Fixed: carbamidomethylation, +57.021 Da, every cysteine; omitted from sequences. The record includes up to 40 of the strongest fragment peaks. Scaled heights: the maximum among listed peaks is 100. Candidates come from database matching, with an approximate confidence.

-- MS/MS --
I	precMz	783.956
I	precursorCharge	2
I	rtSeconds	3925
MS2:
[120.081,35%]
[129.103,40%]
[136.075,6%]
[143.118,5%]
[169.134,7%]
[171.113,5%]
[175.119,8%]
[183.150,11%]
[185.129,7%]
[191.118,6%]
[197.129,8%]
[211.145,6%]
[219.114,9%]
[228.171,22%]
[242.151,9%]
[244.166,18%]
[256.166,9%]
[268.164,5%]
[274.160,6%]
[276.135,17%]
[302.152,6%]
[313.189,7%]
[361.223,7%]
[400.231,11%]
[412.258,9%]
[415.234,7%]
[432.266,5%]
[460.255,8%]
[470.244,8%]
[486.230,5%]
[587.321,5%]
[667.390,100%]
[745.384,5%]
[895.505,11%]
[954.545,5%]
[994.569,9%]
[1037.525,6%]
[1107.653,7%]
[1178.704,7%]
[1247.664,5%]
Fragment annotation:
imm(F)	120.081
internal GL-28	143.118
internal GL	171.113
y1	175.119
internal LP-28	183.150
internal LA	185.129
a2	191.118
internal LP	211.145
b2	219.114
internal AGL	242.151
internal PGL	268.164
b3	276.135
internal AGLA	313.189
y4	400.231
b5	460.255
y7	667.390
y9	895.505
y10	994.569
y11	1107.653
Matches:
1. FAGLALVLDPGLPAGR [99%]
Chemical formula: C73H119N19O19; Calculated monoisotopic mass: 1565.8930 Da; Matched intensity: 59%; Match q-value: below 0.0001; Species: Streptomyces peucetius; Precursor neutral mass: 1565.897 Da

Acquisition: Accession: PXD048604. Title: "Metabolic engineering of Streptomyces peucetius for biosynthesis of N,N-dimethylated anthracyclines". Sampled organism(s): Streptomyces peucetius subsp. caesius. Digestion enzyme: trypsin. Setup: Q Exactive HF, HCD.